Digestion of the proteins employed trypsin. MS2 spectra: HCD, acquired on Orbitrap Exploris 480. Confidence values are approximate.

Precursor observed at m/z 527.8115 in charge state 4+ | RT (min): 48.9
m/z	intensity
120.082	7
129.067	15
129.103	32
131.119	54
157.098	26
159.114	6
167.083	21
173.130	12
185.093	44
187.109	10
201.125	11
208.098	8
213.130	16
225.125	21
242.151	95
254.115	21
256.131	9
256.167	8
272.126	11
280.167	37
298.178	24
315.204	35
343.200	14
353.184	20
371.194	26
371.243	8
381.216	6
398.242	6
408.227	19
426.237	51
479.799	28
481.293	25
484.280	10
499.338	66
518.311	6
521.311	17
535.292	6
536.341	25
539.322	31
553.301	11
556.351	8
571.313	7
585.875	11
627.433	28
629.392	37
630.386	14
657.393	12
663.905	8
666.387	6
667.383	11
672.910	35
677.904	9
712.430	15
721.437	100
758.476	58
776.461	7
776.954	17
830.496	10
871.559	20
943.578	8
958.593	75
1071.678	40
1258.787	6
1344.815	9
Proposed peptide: LQPSLQPSSVISIMKPVRK, probability 99%
Elemental formula: C94H166N26O26S
Intensity explained: 80%
Cleavages seen: 13 of 18
Observed mass: 2107.217 Da
Termini: one end was not made by the enzyme
Order not shown by the fragments: L1-Q2, P3-S4, P16-K19
Assigned peaks:
y(1)-H2O 129.103
internal PS-CO 157.098
internal SV-CO 159.114
internal PS-H2O 167.083
internal SL-CO 173.130
internal PS 185.093
internal SV 187.109
internal SL 201.125
b(2)-NH3 225.125
b(2) 242.151
internal PSS-H2O 254.115
internal PSS 272.126
internal PSL-H2O 280.167
internal PSL 298.178
internal PSSV 371.194
a(4) 398.242
b(4)-H2O 408.227
b(4) 426.237
y(8)++ 479.799
y(13)+++ 481.293
internal PSSVI 484.280
y(4) 499.338
b(5)-H2O 521.311
y(9)++ 536.341
b(5) 539.322
internal PSSVIS 571.313
y(10)++ 585.875
y(5) 627.433
y(11)++ 629.392
y(12)-H2O++ 663.905
b(6) 667.383
y(12)++ 672.910
y(13)-H2O++ 712.430
y(13)++ 721.437
y(6) 758.476
y(14)-H2O++ 776.461
y(14)-NH3++ 776.954
y(7) 871.559
y(8) 958.593
y(9) 1071.678
y(12) 1344.815